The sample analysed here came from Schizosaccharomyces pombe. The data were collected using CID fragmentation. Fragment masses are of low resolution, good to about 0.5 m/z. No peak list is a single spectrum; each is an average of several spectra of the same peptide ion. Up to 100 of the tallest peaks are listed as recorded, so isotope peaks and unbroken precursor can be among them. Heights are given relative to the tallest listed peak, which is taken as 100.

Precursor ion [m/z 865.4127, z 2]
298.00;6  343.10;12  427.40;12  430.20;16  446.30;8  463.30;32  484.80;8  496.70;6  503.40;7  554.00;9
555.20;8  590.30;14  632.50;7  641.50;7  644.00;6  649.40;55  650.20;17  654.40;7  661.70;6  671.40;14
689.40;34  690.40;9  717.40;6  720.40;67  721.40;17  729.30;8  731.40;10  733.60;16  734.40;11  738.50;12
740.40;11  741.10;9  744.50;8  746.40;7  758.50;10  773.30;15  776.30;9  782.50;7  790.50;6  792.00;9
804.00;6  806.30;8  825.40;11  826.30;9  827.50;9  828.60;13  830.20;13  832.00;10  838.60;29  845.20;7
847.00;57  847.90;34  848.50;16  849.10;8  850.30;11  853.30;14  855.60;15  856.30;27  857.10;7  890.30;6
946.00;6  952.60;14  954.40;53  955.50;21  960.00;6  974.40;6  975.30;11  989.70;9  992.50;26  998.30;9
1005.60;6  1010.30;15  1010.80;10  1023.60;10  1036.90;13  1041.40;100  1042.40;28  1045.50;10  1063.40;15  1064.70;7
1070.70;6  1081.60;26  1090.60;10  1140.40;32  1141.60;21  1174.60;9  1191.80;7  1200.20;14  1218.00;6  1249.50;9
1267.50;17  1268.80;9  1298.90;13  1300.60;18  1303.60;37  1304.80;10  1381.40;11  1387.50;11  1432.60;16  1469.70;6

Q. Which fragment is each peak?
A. 463.30 = y4 | 649.40 = y5 | 720.40 = y6 | 954.40 = y8 | 1041.40 = y9 | 1140.40 = y10 | 1303.60 = y11 | 1432.60 = y12 | 298.00 = b3 | 427.40 = b4 | 590.30 = b5 | 689.40 = b6 | 776.30 = b7 | 1010.30 = b9 | 1081.60 = b10 | 1267.50 = b11 | 446.30 = y4-NH3 | 671.40 = b6-H2O | 758.50 = b7-H2O | 992.50 = b9-H2O | 1063.40 = b10-H2O | 1249.50 = b11-H2O | 856.30 = parent-H2O++ | 690.40 = b6 isotope | 721.40 = y6 isotope | 955.50 = y8 isotope | 1042.40 = y9 isotope | 1141.60 = y10 isotope

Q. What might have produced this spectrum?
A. SPLEYVSSFAWNSSR
Match probability: 0.99